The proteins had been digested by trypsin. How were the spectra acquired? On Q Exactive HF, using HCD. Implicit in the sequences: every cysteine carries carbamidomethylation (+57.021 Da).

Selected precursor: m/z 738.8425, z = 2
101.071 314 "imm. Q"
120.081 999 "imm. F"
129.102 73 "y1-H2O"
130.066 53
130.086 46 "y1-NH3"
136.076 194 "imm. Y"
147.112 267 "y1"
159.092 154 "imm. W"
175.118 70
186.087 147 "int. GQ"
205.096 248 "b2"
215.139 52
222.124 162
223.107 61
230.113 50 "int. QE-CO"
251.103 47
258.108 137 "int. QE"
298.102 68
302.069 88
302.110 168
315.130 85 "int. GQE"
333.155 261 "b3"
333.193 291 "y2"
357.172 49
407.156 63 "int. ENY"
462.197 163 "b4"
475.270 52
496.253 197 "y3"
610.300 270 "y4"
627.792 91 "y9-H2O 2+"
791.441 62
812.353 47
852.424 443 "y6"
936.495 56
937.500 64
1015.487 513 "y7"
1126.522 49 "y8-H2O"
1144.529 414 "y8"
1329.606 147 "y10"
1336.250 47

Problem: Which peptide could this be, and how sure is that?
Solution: FGQEYLENYWK, 99%

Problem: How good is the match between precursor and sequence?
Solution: The calculated m/z is 738.8433, so the error is -1.1 ppm.

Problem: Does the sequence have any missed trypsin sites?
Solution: No site was missed.

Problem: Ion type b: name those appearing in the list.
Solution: b2, b3 and b4.

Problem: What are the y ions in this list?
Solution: y1, y2, y3, y4, y6, y7, y8 and y10.